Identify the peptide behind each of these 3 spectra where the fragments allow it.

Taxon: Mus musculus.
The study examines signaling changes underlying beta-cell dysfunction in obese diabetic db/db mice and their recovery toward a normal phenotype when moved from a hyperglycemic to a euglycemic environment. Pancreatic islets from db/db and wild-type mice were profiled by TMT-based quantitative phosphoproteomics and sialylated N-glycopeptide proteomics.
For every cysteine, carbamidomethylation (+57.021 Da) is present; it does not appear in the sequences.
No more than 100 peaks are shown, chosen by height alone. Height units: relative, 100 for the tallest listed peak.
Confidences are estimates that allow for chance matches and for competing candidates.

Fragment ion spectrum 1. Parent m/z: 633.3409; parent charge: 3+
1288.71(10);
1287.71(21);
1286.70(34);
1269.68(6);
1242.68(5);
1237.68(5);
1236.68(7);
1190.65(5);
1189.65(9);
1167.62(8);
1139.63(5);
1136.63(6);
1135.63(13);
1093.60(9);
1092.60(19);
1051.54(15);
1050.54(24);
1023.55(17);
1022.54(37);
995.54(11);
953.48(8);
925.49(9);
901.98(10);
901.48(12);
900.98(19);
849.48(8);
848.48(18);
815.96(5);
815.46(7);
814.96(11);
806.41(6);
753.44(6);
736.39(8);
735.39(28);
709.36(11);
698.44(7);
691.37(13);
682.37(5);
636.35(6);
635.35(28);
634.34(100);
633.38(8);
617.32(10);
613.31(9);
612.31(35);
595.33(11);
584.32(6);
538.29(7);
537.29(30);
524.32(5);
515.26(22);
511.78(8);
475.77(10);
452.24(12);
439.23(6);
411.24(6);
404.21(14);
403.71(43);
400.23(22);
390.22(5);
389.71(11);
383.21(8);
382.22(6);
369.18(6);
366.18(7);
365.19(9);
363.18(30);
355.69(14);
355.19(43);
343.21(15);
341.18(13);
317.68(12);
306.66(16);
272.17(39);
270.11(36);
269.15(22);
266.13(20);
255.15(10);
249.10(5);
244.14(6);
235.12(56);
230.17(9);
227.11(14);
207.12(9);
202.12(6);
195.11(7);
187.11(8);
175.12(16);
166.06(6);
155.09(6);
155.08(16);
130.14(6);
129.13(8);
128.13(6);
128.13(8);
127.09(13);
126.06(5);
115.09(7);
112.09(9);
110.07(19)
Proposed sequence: PGN(+0.98)VSRPPPFLTPHQPR (0.99)
Error: +2.6 ppm
Share of listed intensity explained: 71%
Source protein: Lipase maturation factor 2 (Lmf2, Q8C3X8)
Fragment ions:
internal PH 235.12
b7++ 355.19
b8++ 403.71
y2 272.17
a10 1022.54
b3 270.11
b6 612.31
y11 1286.70
internal PHQ 363.18
y4 537.29
y6 735.39
b10 1050.54
y4++ 269.15
y3 400.23
y11 iso1 1287.71
internal HQ 266.13
y16++ 900.98
y9 1092.60
immonium H 110.07
y7 848.48
a10 iso1 1023.55
b2 155.08
b6++ 306.66
y1 175.12
internal VSR 343.21
b10 iso1 1051.54
b8++ iso1 404.21
b7++ iso1 355.69
a2 127.09
a4 341.18
y16++ iso1 901.48
b9++ 452.24
y5++ 317.68
y14++ 814.96
y8 995.54
b7 709.36
y10++ 595.33
y2-NH3 255.15
y16++ iso2 901.98
y11 iso2 1288.71
y5-NH3 617.32
immonium R-NH3 112.09
y10 1189.65
y9 iso1 1093.60
b6 iso1 613.31
internal PH-CO 207.12
y3-NH3 383.21
y7 iso1 849.48
internal VS 187.11
y6 iso1 736.39
y4 iso1 538.29
y14++ iso1 815.46
internal PP 195.11
b4 369.18
internal SR 244.14
b8 806.41
y3-H2O 382.22
internal PPPF 439.23
a6 584.32
y11-NH3 1269.68
y10 iso1 1190.65
y14++ iso2 815.96

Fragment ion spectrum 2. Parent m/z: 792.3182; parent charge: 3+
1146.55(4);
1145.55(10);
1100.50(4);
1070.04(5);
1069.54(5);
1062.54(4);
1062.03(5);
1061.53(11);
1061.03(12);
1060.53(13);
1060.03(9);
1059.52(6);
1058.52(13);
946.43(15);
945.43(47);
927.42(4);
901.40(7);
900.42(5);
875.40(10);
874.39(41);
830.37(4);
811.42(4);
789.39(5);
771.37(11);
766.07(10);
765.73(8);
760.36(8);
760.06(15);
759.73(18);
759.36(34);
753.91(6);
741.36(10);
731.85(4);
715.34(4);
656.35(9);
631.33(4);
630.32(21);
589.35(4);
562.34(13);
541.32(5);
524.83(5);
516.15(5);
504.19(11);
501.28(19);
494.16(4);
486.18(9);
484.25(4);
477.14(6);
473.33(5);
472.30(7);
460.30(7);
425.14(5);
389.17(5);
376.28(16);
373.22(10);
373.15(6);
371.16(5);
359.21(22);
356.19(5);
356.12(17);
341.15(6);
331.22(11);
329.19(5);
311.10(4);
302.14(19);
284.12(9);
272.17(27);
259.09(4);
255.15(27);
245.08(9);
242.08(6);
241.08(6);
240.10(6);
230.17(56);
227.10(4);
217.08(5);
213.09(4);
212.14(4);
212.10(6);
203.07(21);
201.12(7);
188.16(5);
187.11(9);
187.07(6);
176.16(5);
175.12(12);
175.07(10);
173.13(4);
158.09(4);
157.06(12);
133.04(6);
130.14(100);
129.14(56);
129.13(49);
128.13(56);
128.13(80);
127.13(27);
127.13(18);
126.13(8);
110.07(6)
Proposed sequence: SDVSDIGS(+79.97)DNCSLADEEQTPR (0.85); else SDVSDIGSDNCS(+79.97)LADEEQTPR (0.10)
These differ only in where the modification sits.
Error: +2.5 ppm
Share of listed intensity explained: 33%
Source protein: Brefeldin A-inhibited guanine nucleotide-exchange protein 3 (Arfgef3, Q3UGY8)
Fragment ions (top candidate):
y8 945.43
y7 874.39
y6 759.36
y2 272.17
y2-NH3 255.15
b2 203.07
y5 630.32
b3 302.14
y4 501.28
y8 iso1 946.43
y9 1058.52
y1 175.12
b5 504.19
y3 373.22
y10 1145.55
y6-H2O 741.36
a2 175.07
y7 iso1 875.40
b5-H2O 486.18
b3-H2O 284.12
y6 iso1 760.36
internal DNCS 477.14
y9 iso1 1059.52
immonium C(cam) 133.04
y3-NH3 356.19
b4 389.17
b4-H2O 371.16
y8-H2O 927.42
y10 iso1 1146.55
y5 iso1 631.33
y4-NH3 484.25
y1-NH3 158.09

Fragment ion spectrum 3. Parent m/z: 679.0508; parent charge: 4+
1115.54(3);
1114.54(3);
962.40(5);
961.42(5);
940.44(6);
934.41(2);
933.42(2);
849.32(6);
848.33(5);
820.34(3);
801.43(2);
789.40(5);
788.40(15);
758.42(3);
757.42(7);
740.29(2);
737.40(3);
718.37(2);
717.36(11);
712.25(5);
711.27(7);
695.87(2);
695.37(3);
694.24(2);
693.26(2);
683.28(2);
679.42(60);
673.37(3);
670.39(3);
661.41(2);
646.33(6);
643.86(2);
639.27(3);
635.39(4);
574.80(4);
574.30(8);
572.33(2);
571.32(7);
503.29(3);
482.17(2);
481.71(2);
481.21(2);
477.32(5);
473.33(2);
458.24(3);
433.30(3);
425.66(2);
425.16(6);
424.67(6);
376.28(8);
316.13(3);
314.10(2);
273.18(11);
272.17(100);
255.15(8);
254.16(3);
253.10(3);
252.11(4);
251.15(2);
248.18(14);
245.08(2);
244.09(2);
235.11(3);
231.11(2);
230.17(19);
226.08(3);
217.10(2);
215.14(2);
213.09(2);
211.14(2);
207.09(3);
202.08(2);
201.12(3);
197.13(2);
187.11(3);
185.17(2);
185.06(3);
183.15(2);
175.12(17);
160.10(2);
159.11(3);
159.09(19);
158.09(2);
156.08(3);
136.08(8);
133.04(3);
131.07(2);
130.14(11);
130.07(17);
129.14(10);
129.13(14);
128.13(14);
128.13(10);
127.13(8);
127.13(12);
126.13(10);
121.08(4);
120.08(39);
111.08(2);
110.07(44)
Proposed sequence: HNN(+0.98)DTQ(+0.98)HIWESDSNEFSVIADPR (0.40); else HNN(+0.98)DTQHIWESDSN(+0.98)EFSVIADPR (0.25); else HN(+0.98)NDTQ(+0.98)HIWESDSNEFSVIADPR (0.20); else HN(+0.98)NDTQHIWESDSN(+0.98)EFSVIADPR (0.10)
These differ only in where the modification sits.
Source protein: Endoplasmin (Hsp90b1, P08113)
Fragment ions (top candidate):
y2 272.17
immonium H 110.07
immonium F 120.08
immonium W 159.09
y1 175.12
y2 iso1 273.18
y2-NH3 255.15
y7 757.42
y5 571.32
b7++ 425.16
b7 849.32
b6 712.25
b8 962.40
b2 252.11
immonium F iso1 121.08
y4 458.24
y6 670.39
internal SV-CO 159.11
y7 iso1 758.42
internal SV 187.11
b10++ 639.27
internal WE 316.13
internal FS 235.11
internal NE-H2O 226.08
y2-H2O 254.16
b4 482.17
b8++ 481.71
b6-H2O 694.24
internal DP 213.09
y5 iso1 572.33
a8 934.41
internal SN 202.08
internal HI 251.15
immonium H iso1 111.08
y1-NH3 158.09
b7++ iso1 425.66
internal FS-H2O 217.10
immonium W iso1 160.10
internal NE 244.09
b12++ 740.29